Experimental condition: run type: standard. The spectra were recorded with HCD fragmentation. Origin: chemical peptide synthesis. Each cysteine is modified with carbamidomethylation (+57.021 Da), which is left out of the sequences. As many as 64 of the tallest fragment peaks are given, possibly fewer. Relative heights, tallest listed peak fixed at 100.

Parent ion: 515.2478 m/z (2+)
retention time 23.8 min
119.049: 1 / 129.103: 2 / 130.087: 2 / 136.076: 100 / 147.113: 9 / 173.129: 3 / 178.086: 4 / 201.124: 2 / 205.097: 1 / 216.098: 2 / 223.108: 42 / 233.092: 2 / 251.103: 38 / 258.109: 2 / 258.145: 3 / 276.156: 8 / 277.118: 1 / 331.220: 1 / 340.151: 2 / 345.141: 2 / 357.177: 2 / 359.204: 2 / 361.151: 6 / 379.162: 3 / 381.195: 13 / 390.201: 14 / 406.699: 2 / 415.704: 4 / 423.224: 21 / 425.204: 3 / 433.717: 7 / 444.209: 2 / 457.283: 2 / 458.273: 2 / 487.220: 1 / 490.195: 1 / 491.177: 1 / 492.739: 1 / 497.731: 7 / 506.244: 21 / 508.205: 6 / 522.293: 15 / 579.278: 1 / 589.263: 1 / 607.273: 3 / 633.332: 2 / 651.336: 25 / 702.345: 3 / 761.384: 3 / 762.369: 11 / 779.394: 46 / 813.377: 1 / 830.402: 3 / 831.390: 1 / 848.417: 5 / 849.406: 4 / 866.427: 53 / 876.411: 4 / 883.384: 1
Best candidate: YSQEVFEK, probability 99%
Formula: C47H68N10O16 | Theoretical neutral mass: 1028.4815 Da | Precursor error: -0.4 ppm | Bonds covered: 7 of 7 | Order not shown by the fragments: none
Annotation:
119.049: 1 n/a / 129.103: 2 y1-18 / 130.087: 2 y1-17 / 136.076: 100 imm(Y) / 147.113: 9 y1 / 173.129: 3 n/a / 178.086: 4 n/a / 201.124: 2 n/a / 205.097: 1 n/a / 216.098: 2 int(SQ) / 223.108: 42 a2 / 233.092: 2 b2-18 / 251.103: 38 b2 / 258.109: 2 int(QE) / 258.145: 3 y2-18 / 276.156: 8 y2 / 277.118: 1 int(FE) / 331.220: 1 n/a / 340.151: 2 n/a / 345.141: 2 int(SQE) / 357.177: 2 int(QEV) / 359.204: 2 n/a / 361.151: 6 b3-18 / 379.162: 3 b3 / 381.195: 13 y6-18^2 / 390.201: 14 y6^2 / 406.699: 2 n/a / 415.704: 4 n/a / 423.224: 21 y3 / 425.204: 3 y7-17^2 / 433.717: 7 y7^2 / 444.209: 2 n/a / 457.283: 2 n/a / 458.273: 2 n/a / 487.220: 1 n/a / 490.195: 1 b4-18 / 491.177: 1 b4-17 / 492.739: 1 n/a / 497.731: 7 n/a / 506.244: 21 p-18^2 / 508.205: 6 b4 / 522.293: 15 y4 / 579.278: 1 a5 / 589.263: 1 b5-18 / 607.273: 3 b5 / 633.332: 2 n/a / 651.336: 25 y5 / 702.345: 3 n/a / 761.384: 3 y6-18 / 762.369: 11 y6-17 / 779.394: 46 y6 / 813.377: 1 n/a / 830.402: 3 n/a / 831.390: 1 n/a / 848.417: 5 y7-18 / 849.406: 4 y7-17 / 866.427: 53 y7 / 876.411: 4 n/a / 883.384: 1 b7
Another precursor seems to contribute: SLQDEVSPR/2 at m/z 515.76, with b2 201.124, y3 359.204, b4 444.209, y4 458.273, y6 702.345, y7 830.402